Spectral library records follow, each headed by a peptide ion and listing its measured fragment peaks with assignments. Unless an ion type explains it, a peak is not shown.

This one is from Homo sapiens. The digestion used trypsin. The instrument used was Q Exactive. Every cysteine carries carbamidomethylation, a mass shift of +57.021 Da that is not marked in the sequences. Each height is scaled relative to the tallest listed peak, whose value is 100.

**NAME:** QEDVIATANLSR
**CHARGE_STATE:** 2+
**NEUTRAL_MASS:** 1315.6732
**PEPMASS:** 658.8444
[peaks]
173.092	16 AT internal
173.127	3 LS-CO internal
175.118	5 y1+
183.112	4 LS-H2O internal
201.123	8 LS internal
230.113	5 a2+
240.097	6 b2-H2O+
241.081	8 b2-NH3+
258.108	6 b2+
355.124	12 b3-H2O+
356.107	14 b3-NH3+
373.135	9 b3+
454.190	10 b4-H2O+
455.176	21 b4-NH3+
472.199	6 b4+
560.314	12 y5+
567.275	4 b5-H2O+
568.264	4 b5-NH3+
661.360	35 y6+
714.384	9 y7-H2O+
732.398	100 y7+
827.467	4 y8-H2O+
845.483	81 y8+
944.551	17 y9+
1059.576	40 y10+
1188.620	6 y11+
Confidence in the match: 99%

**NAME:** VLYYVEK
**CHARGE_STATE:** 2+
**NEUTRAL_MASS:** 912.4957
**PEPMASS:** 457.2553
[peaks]
147.113	18 y1+
185.165	58 a2+
213.159	20 b2+
258.145	20 y2-H2O+
276.154	34 y2+
375.224	32 y3+
426.201	11 YYV internal
440.215	12 LYY internal
538.286	34 y4+
701.350	100 y5+
814.435	41 y6+
Confidence in the match: 99%

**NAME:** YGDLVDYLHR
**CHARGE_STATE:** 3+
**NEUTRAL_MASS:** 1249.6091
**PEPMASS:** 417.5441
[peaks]
175.119	31 y1+
312.180	16 y2+
336.119	11 b3+
425.261	16 y3+
588.324	40 y4+
703.351	100 y5+
802.420	46 y6+
Confidence in the match: 99%